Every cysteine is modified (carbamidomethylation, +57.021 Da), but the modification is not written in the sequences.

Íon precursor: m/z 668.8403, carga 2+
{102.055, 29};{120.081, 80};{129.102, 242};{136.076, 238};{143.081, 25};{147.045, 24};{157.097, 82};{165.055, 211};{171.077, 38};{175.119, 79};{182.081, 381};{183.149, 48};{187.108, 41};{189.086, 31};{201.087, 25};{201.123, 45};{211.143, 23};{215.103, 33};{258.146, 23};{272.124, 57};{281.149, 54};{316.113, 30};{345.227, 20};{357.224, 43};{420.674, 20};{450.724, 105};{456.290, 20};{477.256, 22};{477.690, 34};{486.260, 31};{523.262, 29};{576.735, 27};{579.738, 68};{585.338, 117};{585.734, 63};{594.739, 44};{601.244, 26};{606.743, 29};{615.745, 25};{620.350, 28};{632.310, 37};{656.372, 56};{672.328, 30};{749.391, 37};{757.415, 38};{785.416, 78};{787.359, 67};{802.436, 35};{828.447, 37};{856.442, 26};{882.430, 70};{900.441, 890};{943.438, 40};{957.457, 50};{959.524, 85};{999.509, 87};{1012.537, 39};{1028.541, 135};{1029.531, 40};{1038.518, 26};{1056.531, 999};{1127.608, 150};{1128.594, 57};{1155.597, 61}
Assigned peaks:
182.081	y1
281.149	y2
201.123	b2
357.224	b3
456.290	b4
585.338	b5
656.372	b6
785.416	b7
900.441	b8
450.724	b8++
999.509	b9
1056.531	b10
1155.597	b11
882.430	b8-H2O
1038.518	b10-H2O
757.415	a7
1028.541	a10
1127.608	a11
129.102	internal VG-CO
157.097	internal VG
187.108	internal DV-CO
201.087	internal EA
215.103	internal DV
272.124	internal DVG
316.113	internal AED
102.055	immonium E
136.076	immonium Y
Leading candidate: ISRVEAEDVGVY [99%]
Modified residues: none; Precursor error: -0.7 ppm; Backbone bonds with an ion: 10 of 11; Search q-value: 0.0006; Termini: one end was not made by the enzyme; Order not fixed by the main ion series: I1-S2

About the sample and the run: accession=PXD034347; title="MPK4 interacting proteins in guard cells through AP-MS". Source species: Arabidopsis thaliana. Experimental condition: treatment: bait: anti-FLAG immunoprecipitation; extract: anti-FLAG immunoprecipitate. The digesting enzyme was trypsin. MS2 spectra: HCD, acquired on Q Exactive.